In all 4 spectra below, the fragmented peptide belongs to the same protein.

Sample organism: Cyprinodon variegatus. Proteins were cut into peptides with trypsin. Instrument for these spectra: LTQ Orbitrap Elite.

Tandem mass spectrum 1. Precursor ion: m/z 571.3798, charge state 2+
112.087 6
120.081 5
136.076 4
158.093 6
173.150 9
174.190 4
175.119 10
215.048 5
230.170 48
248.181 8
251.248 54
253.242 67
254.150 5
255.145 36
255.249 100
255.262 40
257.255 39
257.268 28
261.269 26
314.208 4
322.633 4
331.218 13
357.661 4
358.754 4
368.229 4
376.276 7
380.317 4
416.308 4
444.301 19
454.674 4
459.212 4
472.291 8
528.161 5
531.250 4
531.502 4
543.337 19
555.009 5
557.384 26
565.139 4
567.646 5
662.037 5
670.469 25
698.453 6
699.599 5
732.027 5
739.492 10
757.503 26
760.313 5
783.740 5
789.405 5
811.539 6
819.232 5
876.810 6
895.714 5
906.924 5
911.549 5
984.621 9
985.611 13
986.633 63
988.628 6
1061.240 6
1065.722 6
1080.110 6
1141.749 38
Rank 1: [+229.1629]-TIILSLPR (0.99)
Peak assignments:
112.087 → immonium R-NH3
158.093 → y_1-NH3
175.119 → y_1
230.170 → whole tag
255.145 → y_2-NH3
314.208 → internal ILS
331.218 → b_1
368.229 → y_3-NH3
416.308 → a_2
444.301 → b_2
472.291 → y_4
557.384 → b_3
670.469 → b_4
698.453 → y_6
739.492 → b_5-H2O
757.503 → b_5
811.539 → y_7
1141.749 → precursor

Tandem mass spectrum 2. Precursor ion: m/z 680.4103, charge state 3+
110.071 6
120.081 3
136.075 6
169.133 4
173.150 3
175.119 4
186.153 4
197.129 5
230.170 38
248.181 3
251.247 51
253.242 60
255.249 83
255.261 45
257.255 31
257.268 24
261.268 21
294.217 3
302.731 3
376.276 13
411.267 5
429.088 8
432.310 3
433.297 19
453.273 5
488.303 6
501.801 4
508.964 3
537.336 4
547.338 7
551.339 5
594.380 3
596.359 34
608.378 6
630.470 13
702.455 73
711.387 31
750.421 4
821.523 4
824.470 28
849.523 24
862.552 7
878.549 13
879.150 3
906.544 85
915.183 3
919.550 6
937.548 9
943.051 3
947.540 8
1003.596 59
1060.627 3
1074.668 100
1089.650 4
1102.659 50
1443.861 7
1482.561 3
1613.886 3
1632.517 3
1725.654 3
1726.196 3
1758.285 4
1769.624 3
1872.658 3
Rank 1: [+229.1629]-K[+229.1629]DFGPVIIDYGK[+229.1629] (0.99)
Peak assignments:
120.081 → immonium F
136.075 → immonium Y
169.133 → internal PV-CO
197.129 → internal PV
230.170 → whole tag
294.217 → b_1++
376.276 → y_1
433.297 → y_2
596.359 → y_3
608.378 → b_7++
702.455 → b_2
711.387 → y_4
821.523 → a_3
824.470 → y_5
849.523 → b_3
878.549 → a_4
906.544 → b_4
919.550 → y_6-H2O
937.548 → y_6
1003.596 → b_5
1074.668 → a_6
1102.659 → b_6
1443.861 → b_9

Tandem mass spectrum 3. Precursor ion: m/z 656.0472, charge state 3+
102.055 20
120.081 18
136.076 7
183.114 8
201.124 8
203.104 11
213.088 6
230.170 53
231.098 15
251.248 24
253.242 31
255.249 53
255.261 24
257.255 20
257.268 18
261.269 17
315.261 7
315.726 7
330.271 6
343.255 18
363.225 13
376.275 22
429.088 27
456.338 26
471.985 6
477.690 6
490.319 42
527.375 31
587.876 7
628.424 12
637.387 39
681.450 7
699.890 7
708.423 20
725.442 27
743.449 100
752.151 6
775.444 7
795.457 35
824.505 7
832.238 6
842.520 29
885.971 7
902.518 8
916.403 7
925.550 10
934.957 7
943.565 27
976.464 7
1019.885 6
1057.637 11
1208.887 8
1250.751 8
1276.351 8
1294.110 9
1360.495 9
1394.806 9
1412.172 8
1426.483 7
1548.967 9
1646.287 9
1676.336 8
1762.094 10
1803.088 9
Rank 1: [+229.1629]-LLAESVTEVSAFNK[+229.1629] (0.99)
Peak assignments:
102.055 → immonium E
120.081 → immonium F
183.114 → internal VT-H2O
201.124 → internal VT
203.104 → internal TE-CO
213.088 → internal TE-H2O
230.170 → whole tag
231.098 → internal TE
315.261 → a_1
343.255 → b_1
376.275 → y_1
456.338 → b_2
490.319 → y_2
527.375 → b_3
637.387 → y_3
708.423 → y_4
725.442 → b_5-H2O
743.449 → b_5
795.457 → y_5
824.505 → b_6-H2O
842.520 → b_6
925.550 → b_7-H2O
943.565 → b_7

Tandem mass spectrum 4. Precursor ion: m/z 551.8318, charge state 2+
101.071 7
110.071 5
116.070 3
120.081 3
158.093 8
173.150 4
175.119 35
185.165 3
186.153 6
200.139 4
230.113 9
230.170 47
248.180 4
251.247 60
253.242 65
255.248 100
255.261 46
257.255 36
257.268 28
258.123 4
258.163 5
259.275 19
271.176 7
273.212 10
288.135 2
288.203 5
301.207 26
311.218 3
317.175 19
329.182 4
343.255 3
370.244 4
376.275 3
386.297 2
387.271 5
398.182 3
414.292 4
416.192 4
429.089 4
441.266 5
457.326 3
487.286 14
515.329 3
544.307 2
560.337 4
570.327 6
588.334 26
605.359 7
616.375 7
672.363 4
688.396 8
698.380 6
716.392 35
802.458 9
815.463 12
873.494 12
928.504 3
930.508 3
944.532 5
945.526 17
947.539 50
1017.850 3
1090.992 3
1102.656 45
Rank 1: [+229.1629]-AWTQVLR (0.99)
Peak assignments:
101.071 → immonium Q
158.093 → y_1-NH3
175.119 → y_1
230.170 → whole tag
271.176 → y_2-NH3
273.212 → a_1
288.203 → y_2
301.207 → b_1
329.182 → internal TQV
370.244 → y_3-NH3
387.271 → y_3
398.182 → internal WTQ-H2O
416.192 → internal WTQ
487.286 → b_2
515.329 → y_4
560.337 → a_3
570.327 → b_3-H2O
588.334 → b_3
616.375 → y_5
688.396 → a_4
698.380 → b_4-H2O
716.392 → b_4
802.458 → y_6
815.463 → b_5
1102.656 → precursor

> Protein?
Dynein, cytoplasmic 1, heavy chain 1 (A0A3Q2D1J2).